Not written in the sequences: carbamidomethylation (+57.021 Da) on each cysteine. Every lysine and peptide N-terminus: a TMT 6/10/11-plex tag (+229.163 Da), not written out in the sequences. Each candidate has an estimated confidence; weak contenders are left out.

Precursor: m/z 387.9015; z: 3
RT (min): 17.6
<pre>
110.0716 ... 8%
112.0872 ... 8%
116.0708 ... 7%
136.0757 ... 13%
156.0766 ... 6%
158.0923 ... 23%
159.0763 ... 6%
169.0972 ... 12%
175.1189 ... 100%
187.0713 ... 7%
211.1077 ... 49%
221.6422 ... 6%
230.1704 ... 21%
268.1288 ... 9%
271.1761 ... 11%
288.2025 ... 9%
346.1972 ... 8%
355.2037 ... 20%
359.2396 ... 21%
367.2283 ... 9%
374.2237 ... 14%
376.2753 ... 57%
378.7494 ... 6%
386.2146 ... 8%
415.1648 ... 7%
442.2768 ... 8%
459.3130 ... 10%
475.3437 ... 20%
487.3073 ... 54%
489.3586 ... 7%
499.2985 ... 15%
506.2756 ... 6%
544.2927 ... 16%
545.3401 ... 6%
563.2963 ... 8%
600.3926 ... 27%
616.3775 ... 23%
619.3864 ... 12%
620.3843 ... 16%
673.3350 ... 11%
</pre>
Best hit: AAGDEIK [probable]
Modified residues: only the fixed ones | Theoretical neutral mass: 1160.6807 Da | Protein: Pyruvate:ferredoxin oxidoreductase (nifJ, A0ABX6NC80) | Taxon: Oceanidesulfovibrio marinus
Assignments: 376.2753 [y1], 600.3926 [y3-H2O], 230.1704 [tag ion], 544.2927 [b4], 673.3350 [b5], 489.3586 [y2]

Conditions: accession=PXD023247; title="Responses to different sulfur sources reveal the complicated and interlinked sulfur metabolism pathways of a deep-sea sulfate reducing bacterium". This sample is of Oceanidesulfovibrio marinus origin. Recorded for this sample: run type: fraction series; strain: CS1; material: cells. The digestion used trypsin. Mass spectrometer Q Exactive Plus, fragmentation HCD.